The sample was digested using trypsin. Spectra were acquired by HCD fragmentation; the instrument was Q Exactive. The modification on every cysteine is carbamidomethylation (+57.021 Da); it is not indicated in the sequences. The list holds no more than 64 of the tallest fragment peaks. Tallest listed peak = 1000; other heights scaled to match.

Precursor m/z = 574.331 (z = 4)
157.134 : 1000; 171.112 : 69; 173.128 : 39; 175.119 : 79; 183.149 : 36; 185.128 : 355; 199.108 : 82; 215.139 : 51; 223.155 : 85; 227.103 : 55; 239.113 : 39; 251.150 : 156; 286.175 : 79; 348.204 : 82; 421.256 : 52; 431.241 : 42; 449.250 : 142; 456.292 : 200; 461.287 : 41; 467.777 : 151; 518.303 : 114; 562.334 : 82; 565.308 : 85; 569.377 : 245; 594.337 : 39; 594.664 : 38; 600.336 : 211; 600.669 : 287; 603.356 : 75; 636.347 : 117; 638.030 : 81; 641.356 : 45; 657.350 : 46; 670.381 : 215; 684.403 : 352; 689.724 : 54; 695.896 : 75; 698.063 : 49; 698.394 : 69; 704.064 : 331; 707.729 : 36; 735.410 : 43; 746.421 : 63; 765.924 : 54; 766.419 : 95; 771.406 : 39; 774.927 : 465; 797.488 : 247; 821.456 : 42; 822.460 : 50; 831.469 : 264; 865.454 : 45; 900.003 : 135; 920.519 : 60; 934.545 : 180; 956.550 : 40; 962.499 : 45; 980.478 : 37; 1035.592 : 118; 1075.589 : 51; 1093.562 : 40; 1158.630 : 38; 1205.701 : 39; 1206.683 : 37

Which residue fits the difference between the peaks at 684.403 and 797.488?
With a residue mass of 113.084, leucine or isoleucine (L/I) matches the gap of 113.085.

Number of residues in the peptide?
It has 22 residues.

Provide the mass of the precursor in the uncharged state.
M = (m/z − 1.00728) × 4 = 2293.295 Da.

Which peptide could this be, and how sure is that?
AITPLHIGTGQGLTHIDLPIAR
Match confidence: very strong

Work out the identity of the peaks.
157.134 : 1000 a2; 171.112 : 69 int(IG); 173.128 : 39 unassigned; 175.119 : 79 y1; 183.149 : 36 unassigned; 185.128 : 355 b2; 199.108 : 82 int(TP); 215.139 : 51 int(IT); 223.155 : 85 int(LH-CO); 227.103 : 55 unassigned; 239.113 : 39 int(TH); 251.150 : 156 int(LH); 286.175 : 79 b3; 348.204 : 82 int(PLH); 421.256 : 52 int(LHIG); 431.241 : 42 unassigned; 449.250 : 142 int(TPLH); 456.292 : 200 y4; 461.287 : 41 int(PLHI); 467.777 : 151 y8(2+); 518.303 : 114 y9(2+); 562.334 : 82 unassigned; 565.308 : 85 b12-NH3(2+); 569.377 : 245 y5; 594.337 : 39 unassigned; 594.664 : 38 unassigned; 600.336 : 211 y17(3+); 600.669 : 287 y17(3+)+i; 603.356 : 75 y11(2+); 636.347 : 117 unassigned; 638.030 : 81 y18(3+); 641.356 : 45 unassigned; 657.350 : 46 unassigned; 670.381 : 215 y19(3+); 684.403 : 352 y6; 689.724 : 54 unassigned; 695.896 : 75 y13(2+); 698.063 : 49 unassigned; 698.394 : 69 unassigned; 704.064 : 331 y20(3+); 707.729 : 36 unassigned; 735.410 : 43 unassigned; 746.421 : 63 y14(2+); 765.924 : 54 y15-H2O(2+); 766.419 : 95 y15-NH3(2+); 771.406 : 39 unassigned; 774.927 : 465 y15(2+); 797.488 : 247 y7; 821.456 : 42 unassigned; 822.460 : 50 y16-H2O(2+); 831.469 : 264 y16(2+); 865.454 : 45 unassigned; 900.003 : 135 y17(2+); 920.519 : 60 unassigned; 934.545 : 180 y8; 956.550 : 40 y18(2+); 962.499 : 45 unassigned; 980.478 : 37 unassigned; 1035.592 : 118 y9; 1075.589 : 51 unassigned; 1093.562 : 40 unassigned; 1158.630 : 38 unassigned; 1205.701 : 39 y11; 1206.683 : 37 unassigned

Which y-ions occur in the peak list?
y1, y4, y5, y6, y7, y8, y9, y11, y13, y14, y15, y16, y17, y18, y19 and y20.

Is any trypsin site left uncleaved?
The peptide contains none.

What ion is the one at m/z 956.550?
The peak at m/z 956.550 is assigned to y18(2+), which represents the last 18 residues (LHIGTGQGLTHIDLPIAR), charge 2+.

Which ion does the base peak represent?
Peak at m/z 157.134, assigned a2: the first 2 residues (AI), charge 1+, minus CO.